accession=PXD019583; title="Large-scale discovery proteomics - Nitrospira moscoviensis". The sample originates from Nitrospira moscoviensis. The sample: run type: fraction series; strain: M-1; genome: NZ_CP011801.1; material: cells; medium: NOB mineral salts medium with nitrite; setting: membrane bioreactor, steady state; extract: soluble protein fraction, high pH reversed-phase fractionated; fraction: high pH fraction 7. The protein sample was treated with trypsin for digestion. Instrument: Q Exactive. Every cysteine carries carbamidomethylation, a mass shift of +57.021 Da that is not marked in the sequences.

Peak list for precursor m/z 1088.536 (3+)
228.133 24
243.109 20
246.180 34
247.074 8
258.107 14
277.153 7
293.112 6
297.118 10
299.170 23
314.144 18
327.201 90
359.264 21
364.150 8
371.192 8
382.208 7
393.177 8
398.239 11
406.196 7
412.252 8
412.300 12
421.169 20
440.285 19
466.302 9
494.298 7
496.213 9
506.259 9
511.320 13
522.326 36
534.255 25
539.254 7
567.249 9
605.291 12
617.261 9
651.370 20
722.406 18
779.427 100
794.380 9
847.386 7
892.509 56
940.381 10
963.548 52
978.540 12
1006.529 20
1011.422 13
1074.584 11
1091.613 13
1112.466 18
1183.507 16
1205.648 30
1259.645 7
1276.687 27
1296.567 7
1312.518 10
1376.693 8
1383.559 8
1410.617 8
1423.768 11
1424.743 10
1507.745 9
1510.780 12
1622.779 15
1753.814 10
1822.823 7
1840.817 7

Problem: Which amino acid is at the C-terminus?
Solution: K = lysine.

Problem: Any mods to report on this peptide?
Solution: No modifications to list.

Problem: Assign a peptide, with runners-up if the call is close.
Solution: LVNLATAEGHPSSVMDMSFANQALGAEYIVK - 98%

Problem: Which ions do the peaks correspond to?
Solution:
228.133 → int NL
243.109 → int NQ
246.180 → y2
247.074 → int MD
258.107 → int AEG
277.153 → int YI
293.112 → int EY
299.170 → int NLA
314.144 → int ANQ
327.201 → b3
359.264 → y3
364.150 → int AEY
371.192 → int PSSV
398.239 → int VNLA
406.196 → int EYI
421.169 → int GAEY
440.285 → b4
494.298 → b5-NH3
511.320 → b5
522.326 → y4
617.261 → int PSSVMD
651.370 → y5
722.406 → y6
779.427 → y7
892.509 → y8
963.548 → y9
978.540 → a10
1006.529 → b10
1074.584 → y10-NH3
1091.613 → y10
1205.648 → y11
1259.645 → b13-H2O
1276.687 → y12
1507.745 → b15
1510.780 → y14
1622.779 → b16
1753.814 → b17
1822.823 → b18-H2O

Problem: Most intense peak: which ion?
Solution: Peak at m/z 779.427, assigned y7: the last 7 residues (GAEYIVK), charge 1+.

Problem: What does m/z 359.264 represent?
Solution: The peak at m/z 359.264 is the ion y3, which here means the last 3 residues (IVK), charge 1+.

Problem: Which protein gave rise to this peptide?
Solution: Adenosylhomocysteinase (ahcY, A0A0K2G8F8), residues 338 to 368.

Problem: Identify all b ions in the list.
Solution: b3, b4, b5, b10, b15, b16 and b17.